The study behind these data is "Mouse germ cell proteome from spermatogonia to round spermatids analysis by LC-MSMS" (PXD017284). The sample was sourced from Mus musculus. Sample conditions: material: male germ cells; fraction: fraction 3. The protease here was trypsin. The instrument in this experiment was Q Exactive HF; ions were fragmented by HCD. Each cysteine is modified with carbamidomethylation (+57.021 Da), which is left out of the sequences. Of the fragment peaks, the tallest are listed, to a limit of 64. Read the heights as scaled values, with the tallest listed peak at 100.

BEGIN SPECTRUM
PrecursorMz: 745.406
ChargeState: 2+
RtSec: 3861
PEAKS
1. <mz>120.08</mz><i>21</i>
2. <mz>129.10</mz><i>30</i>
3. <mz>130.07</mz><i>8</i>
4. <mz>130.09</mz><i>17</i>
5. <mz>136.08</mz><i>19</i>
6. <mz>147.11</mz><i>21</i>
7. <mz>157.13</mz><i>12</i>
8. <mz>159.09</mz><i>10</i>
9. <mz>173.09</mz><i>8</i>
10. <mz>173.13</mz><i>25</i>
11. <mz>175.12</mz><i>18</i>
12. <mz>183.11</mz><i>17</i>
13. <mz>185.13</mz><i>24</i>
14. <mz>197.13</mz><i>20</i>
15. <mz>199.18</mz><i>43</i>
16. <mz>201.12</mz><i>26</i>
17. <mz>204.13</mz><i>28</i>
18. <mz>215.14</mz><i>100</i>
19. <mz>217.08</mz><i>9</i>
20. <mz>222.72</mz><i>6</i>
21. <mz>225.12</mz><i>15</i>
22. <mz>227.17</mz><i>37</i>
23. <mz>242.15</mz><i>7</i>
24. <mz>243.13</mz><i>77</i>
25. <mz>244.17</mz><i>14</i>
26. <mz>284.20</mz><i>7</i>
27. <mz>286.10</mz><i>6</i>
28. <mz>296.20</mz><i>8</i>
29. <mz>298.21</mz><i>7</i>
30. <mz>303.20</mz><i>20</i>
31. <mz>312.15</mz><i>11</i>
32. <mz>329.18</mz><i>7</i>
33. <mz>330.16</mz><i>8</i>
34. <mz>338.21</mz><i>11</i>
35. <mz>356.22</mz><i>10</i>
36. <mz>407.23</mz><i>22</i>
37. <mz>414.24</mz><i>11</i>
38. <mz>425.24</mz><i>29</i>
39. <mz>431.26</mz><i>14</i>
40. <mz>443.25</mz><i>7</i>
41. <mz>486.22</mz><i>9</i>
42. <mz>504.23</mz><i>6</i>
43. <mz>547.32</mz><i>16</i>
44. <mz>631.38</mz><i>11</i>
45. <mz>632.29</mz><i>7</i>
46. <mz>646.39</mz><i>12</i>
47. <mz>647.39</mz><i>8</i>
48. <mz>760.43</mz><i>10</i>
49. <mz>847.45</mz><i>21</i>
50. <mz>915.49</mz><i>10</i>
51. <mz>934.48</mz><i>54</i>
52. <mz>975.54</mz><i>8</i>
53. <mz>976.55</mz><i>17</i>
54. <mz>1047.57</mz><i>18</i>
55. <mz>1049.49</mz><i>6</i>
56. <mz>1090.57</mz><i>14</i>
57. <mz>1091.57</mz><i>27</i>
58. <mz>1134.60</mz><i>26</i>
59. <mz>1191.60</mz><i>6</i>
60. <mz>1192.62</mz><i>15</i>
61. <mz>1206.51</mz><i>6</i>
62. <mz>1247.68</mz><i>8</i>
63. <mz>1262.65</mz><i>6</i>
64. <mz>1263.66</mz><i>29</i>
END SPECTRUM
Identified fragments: {"y1": 147.11, "y2": 204.13, "y3": 303.20, "y4": 431.26, "y6": 631.38, "y8": 847.45, "y9": 934.48, "y10": 1047.57, "y11": 1134.60, "y12": 1247.68, "b2": 243.13, "b3": 356.22, "b4": 443.25, "y1-H2O": 129.10, "y1-NH3": 130.09, "y4-NH3": 414.24, "b2-H2O": 225.12, "b3-H2O": 338.21, "b4-H2O": 425.24, "a2": 215.14, "int(LS-CO)": 173.13, "int(LS-H2O)": 183.11, "int(LL-CO)": 199.18, "int(LS)": 201.12, "int(SE)": 217.08, "int(LL)": 227.17, "int(LQ)": 242.15, "int(ESL-H2O)": 312.15, "int(SLQ)": 329.18, "int(ESL)": 330.16}
Best candidate: ELLSISSESLQVGK [0.99]
Calculated monoisotopic mass: 1488.8035 Da
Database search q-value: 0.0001
Taxon: Mus musculus
Observed mass: 1488.797 Da